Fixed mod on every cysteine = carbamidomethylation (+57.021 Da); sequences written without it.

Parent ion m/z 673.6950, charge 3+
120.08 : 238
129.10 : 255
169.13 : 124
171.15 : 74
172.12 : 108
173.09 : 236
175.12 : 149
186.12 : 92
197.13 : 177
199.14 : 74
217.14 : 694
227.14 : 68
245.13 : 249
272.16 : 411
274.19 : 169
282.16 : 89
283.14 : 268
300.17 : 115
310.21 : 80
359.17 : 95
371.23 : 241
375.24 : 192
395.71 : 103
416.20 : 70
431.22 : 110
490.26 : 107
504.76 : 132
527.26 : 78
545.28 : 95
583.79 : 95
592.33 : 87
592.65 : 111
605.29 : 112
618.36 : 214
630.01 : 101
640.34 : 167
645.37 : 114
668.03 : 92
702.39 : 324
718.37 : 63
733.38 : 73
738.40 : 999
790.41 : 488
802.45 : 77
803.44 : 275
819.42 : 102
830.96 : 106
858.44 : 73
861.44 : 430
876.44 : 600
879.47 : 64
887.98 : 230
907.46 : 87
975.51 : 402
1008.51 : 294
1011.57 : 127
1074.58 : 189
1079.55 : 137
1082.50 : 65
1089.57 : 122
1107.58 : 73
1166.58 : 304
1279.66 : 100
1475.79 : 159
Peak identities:
175.12,y1 +R
375.24,y3 +VT
490.26,y4 +D
618.36,y5 +K
733.38,y6 +D
790.41,y7 +G
395.71,y7 2+
861.44,y8 +A
431.22,y8 2+
1008.51,y9 +F
504.76,y9 2+
1079.55,y10 +A
1166.58,y11 +S
583.79,y11 2+
1279.66,y12 +I
640.34,y12 2+
1475.79,y14 +PV
738.40,y14 2+
802.45,y15 2+ +K
830.96,y16 2+ +G
887.98,y17 2+ +N
630.01,y18 3+ +L
245.13,b2 +ML
359.17,b3 +N
416.20,b4 +G
1011.57,b10
879.47,y17-NH3 2+
527.26,b5-NH3
217.14,a2
668.03,precursor-NH3 3+
169.13,internal-PV-CO
186.12,internal-GK
197.13,internal-PV
272.16,internal-ISA
300.17,internal-NGK
310.21,internal-PVI
371.23,internal-VISA
120.08,imm. F
Putative IDs: {"MLNGKPVISAFAGDKDVTR": "99%"}
Modified residues: none; Elemental formula: C88H147N25O27S; Calculated mass: 2018.0619 Da; Precursor error: +0.6 ppm; Protein: Cerebellin-4 (CBLN4, Q9NTU7); Protein positions: 140-158; Protein's organism: Homo sapiens; Neutral mass: 2018.063 Da; Order not fixed by the main ion series: P6-V7, V17-T18

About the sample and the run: Taxon: Homo sapiens. The fragments were produced by HCD.